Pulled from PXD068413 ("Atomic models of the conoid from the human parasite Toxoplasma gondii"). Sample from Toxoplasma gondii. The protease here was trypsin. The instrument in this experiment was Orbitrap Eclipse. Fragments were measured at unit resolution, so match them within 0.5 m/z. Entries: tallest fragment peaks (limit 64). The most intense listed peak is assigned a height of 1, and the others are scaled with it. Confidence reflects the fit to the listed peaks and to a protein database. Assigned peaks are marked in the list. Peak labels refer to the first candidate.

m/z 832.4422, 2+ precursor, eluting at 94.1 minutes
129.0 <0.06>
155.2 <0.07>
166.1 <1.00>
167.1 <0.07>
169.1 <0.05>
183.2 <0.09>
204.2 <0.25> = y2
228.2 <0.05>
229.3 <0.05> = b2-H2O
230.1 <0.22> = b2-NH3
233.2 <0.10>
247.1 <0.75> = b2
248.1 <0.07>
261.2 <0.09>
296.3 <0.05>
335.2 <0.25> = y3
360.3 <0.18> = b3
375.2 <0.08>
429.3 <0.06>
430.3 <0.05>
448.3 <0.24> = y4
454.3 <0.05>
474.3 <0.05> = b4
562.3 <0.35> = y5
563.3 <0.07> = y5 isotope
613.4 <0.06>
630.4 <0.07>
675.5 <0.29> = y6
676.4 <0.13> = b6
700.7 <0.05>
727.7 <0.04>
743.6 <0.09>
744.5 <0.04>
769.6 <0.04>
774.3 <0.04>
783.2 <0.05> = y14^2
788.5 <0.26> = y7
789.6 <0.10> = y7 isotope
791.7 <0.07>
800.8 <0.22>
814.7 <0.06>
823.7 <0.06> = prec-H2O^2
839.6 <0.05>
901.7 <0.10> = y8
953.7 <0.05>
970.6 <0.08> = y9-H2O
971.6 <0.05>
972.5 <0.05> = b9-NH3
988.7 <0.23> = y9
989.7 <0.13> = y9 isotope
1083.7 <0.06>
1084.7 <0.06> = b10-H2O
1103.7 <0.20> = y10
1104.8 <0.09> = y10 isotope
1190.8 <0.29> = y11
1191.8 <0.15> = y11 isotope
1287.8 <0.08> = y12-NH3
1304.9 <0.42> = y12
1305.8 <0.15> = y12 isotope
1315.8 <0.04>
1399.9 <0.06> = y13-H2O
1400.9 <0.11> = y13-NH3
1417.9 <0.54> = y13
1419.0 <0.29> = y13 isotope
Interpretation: VM(ox)LNSDSLLLNLMGK
Probability: 0.99
Modifications: oxidation on M2 | Calculated monoisotopic mass: 1662.8685 Da | Precursor mass error: +0.8 ppm | Bond coverage: 13 of 14 | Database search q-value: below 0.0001 | Organism: Toxoplasma gondii